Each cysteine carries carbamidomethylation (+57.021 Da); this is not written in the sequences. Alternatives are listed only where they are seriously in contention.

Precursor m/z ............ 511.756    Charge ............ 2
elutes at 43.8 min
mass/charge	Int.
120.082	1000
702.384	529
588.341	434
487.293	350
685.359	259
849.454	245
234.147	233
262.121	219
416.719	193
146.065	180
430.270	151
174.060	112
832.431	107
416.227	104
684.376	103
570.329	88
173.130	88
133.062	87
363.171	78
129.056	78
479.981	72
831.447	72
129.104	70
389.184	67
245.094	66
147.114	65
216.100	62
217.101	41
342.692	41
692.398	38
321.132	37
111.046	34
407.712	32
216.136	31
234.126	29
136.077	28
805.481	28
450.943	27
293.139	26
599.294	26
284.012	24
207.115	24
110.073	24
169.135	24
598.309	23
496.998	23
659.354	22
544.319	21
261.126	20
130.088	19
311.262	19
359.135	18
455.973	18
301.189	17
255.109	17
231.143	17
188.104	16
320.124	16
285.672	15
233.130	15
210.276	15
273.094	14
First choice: [+42.0106]-MFNTGPVSK (99%)
Theoretical neutral mass: 1021.4903 Da
Intensity explained: 81%
Source protein: Lysophosphatidic acid receptor 3 (LPAR3, Q9UBY5)
Residues: 87-95
Protein's organism: Homo sapiens
Neutral mass: 1021.497 Da
Peak assignments: 120.082 imm. F, 129.104 y1-H2O, 130.088 y1-NH3, 146.065 a1, 147.114 y1, 174.060 b1, 188.104 int(NT-CO), 216.100 int(NT), 216.136 y2-H2O, 234.126 int(FN-CO), 234.147 y2, 262.121 int(FN), 285.672 y6-H2O++, 321.132 b2, 342.692 y7-H2O++, 363.171 int(FNT), 416.227 y8-H2O++, 416.719 y8-NH3++, 430.270 y4, 487.293 y5, 570.329 y6-H2O, 588.341 y6, 684.376 y7-H2O, 685.359 y7-NH3, 702.384 y7, 831.447 y8-H2O, 832.431 y8-NH3, 849.454 y8

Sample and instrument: Sample from Homo sapiens. MS2 fragmentation method: HCD.